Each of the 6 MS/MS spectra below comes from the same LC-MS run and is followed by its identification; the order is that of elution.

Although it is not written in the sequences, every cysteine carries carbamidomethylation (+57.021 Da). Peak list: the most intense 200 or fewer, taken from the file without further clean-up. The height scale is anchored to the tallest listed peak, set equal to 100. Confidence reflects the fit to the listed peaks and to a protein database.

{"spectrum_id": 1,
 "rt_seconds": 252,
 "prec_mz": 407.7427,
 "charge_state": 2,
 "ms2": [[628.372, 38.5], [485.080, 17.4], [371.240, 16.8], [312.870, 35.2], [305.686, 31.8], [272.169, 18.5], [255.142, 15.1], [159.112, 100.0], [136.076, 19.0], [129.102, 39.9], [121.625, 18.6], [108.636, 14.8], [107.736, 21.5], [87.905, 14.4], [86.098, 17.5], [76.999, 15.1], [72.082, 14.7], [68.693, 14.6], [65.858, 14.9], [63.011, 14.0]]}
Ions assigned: y2 = 272.169, y3 = 371.240, y5 = 628.372, y2-17 = 255.142, y5-18^2+ = 305.686, a2 = 159.112, imm(V) = 72.082
Best match: SVEKVPR
Match confidence: 90%
Precursor mass error: -0.0 ppm | Order taken from the database: S1-V2, E3-K4, P6-R7

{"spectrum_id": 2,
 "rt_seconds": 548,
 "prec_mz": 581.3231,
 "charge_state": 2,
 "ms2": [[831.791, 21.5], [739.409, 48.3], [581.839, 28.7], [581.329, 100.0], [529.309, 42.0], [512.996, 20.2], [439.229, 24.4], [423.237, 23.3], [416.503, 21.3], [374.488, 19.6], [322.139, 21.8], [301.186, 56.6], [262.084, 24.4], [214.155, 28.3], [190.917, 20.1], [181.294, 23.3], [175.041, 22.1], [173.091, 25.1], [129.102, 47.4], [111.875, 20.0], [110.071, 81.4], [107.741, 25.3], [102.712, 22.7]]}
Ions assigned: y3 = 301.186, y8 = 739.409, b2 = 173.091, b4 = 423.237, y1-18 = 129.102, internal-PGGVQ = 439.229, imm(H) = 110.071
Best match: TALHPGGVQPGK
Match confidence: 90%
Precursor mass error: +1.2 ppm | Order taken from the database: T1-A2, L3-H4, P5-Q9, P10-K12

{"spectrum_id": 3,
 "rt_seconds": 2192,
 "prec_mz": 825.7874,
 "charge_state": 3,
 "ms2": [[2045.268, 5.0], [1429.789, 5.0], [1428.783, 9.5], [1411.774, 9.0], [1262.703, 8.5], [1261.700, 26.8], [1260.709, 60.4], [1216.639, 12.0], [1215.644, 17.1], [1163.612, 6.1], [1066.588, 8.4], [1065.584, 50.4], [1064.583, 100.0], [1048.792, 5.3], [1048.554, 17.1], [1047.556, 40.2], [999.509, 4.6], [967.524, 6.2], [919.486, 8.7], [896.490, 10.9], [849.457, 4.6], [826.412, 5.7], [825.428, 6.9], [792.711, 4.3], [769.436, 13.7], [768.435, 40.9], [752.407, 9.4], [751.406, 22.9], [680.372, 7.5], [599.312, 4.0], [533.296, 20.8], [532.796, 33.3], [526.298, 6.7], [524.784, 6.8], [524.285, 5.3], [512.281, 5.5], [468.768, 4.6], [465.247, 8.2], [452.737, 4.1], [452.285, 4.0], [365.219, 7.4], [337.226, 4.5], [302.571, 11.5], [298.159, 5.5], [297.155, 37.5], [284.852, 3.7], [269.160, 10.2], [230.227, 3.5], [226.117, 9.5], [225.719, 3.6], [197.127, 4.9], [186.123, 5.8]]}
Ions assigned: y8 = 768.435, y10 = 896.490, y11 = 967.524, y12 = 1064.583, y12^2+ = 532.796, y14 = 1260.709, y16 = 1428.783, b5 = 512.281, b7 = 680.372, b8 = 751.406, b10 = 919.486, b11 = 1047.556, b11^2+ = 524.285, b13 = 1215.644, b15 = 1411.774, y5-17 = 526.298, b3-18 = 269.160, b13-18^2+ = 599.312, internal-GK = 186.123, internal-PV = 197.127, internal-PQ = 226.117, internal-QPA = 297.155, internal-PAPV = 365.219, internal-PQPAA = 465.247, internal-QPA isotope = 298.159, b11^2+ isotope = 524.784, y12^2+ isotope = 533.296, b8 isotope = 752.407, y8 isotope = 769.436, b11 isotope = 1048.554, y12 isotope = 1065.584, y12 2nd isotope = 1066.588, b13 isotope = 1216.639, y16 isotope = 1429.789
Best match: TGKPQPAAPAQPAPVPAGAPAGIASPR
Match confidence: 90%
Precursor mass error: +0.4 ppm | Order taken from the database: T1-Q5, P6-A7, P9-A10, P12-A13, P14-V15, G18-A19, P20-R27

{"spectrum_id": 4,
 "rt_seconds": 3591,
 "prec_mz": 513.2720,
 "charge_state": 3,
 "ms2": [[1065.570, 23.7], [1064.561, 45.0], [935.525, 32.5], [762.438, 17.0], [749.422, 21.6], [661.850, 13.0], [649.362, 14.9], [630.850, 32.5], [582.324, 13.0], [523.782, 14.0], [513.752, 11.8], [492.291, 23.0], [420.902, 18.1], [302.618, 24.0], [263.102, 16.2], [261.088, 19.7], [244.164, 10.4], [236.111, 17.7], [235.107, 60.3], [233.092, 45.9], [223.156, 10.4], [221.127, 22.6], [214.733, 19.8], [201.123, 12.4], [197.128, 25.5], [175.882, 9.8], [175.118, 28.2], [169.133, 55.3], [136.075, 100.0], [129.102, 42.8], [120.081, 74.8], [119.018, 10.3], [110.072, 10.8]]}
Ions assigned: y1 = 175.118, y4 = 492.291, y6 = 749.422, y8 = 935.525, y9 = 1064.561, y10^2+ = 582.324, y11^2+ = 630.850, y11^3+ = 420.902, y9-18^2+ = 523.782, b2-17 = 261.088, internal-PV-28 = 169.133, internal-PV = 197.128, imm(F) = 120.081, imm(Y) = 136.075, y9 isotope = 1065.570
Best match: YNPVESVEKFVAR
Match confidence: 99%
Precursor mass error: +0.3 ppm | Order taken from the database: Y1-N2, S6-V7, E8-K9, F10-A12

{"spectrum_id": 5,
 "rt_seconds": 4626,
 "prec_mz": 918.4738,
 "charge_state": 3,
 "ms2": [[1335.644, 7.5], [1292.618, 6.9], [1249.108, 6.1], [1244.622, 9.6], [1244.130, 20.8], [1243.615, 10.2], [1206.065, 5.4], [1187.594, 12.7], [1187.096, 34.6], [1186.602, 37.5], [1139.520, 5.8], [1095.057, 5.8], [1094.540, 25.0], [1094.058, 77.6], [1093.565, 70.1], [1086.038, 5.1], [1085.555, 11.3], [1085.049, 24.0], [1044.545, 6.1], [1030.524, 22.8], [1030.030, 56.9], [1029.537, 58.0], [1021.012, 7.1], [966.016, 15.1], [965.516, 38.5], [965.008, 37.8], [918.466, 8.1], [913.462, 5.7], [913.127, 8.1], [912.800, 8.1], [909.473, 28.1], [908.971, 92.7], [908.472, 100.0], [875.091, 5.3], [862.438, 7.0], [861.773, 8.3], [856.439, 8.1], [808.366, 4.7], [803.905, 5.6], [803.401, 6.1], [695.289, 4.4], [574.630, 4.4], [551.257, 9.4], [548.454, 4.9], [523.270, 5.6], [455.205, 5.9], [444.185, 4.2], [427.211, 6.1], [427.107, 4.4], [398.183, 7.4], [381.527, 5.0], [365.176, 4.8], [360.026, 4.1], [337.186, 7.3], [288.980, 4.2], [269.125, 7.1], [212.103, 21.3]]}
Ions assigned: y9 = 1139.520, y11 = 1335.644, y13^2+ = 803.401, y15^2+ = 908.472, y16^2+ = 965.008, y17^2+ = 1029.537, y18^2+ = 1093.565, y19^2+ = 1186.602, y20^2+ = 1243.615, y21^3+ = 861.773, y17-17^2+ = 1021.012, y18-17^2+ = 1085.049, b4-17 = 365.176, b5-17 = 551.257, b7-17 = 808.366, prec-17^3+ = 912.800, prec^3+ = 918.466, internal-PN = 212.103, internal-GPN = 269.125, internal-PNW = 398.183, internal-WQE = 444.185, internal-GPNW = 455.205, y13^2+ isotope = 803.905, y15^2+ isotope = 908.971, y15^2+ 2nd isotope = 909.473, prec-17^3+ isotope = 913.127, prec-17^3+ 2nd isotope = 913.462, y16^2+ isotope = 965.516, y16^2+ 2nd isotope = 966.016, y17^2+ isotope = 1030.030, y17^2+ 2nd isotope = 1030.524, y18-17^2+ isotope = 1085.555, y18^2+ isotope = 1094.058, y19^2+ isotope = 1187.096, y19^2+ 2nd isotope = 1187.594
Best match: LGPNWQELPINRPVCPYMSLVNR
Match confidence: 90%
Precursor mass error: +2.0 ppm | Order taken from the database: L1-G2, P9-I10, N11-R12, P13-V14, C15-R23

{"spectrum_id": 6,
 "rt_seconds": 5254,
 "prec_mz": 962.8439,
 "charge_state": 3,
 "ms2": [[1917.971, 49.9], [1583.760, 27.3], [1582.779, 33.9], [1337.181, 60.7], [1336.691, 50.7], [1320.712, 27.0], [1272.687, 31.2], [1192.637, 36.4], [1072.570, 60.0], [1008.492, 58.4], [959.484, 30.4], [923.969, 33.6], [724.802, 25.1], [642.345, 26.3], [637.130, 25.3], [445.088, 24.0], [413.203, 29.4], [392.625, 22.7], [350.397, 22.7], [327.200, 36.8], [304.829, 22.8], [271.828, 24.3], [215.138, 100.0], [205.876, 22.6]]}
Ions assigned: y9 = 1008.492, y11 = 1192.637, y12 = 1320.712, y16^2+ = 923.969, y17 = 1917.971, y17^2+ = 959.484, y19^2+ = 1072.570, y24^2+ = 1336.691, b2 = 215.138, b4-18 = 413.203, internal-NVI = 327.200
Best match: TIESVNVIIATYFDKALGDVQVYAEK
Match confidence: 90%
Precursor mass error: +1.3 ppm | Order taken from the database: T1-I2, E3-V7, T11-D14, A16-L17, G18-K26

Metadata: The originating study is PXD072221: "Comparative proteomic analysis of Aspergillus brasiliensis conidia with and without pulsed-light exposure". In terms of species, the sample is from Aspergillus brasiliensis CBS 101740. Conditions of this sample: strain: CBS 101740; material: conidia; treatment: pulsed light; dose: 1.24 J/cm2. Digestion protease: trypsin. Instrument: Q Exactive HF.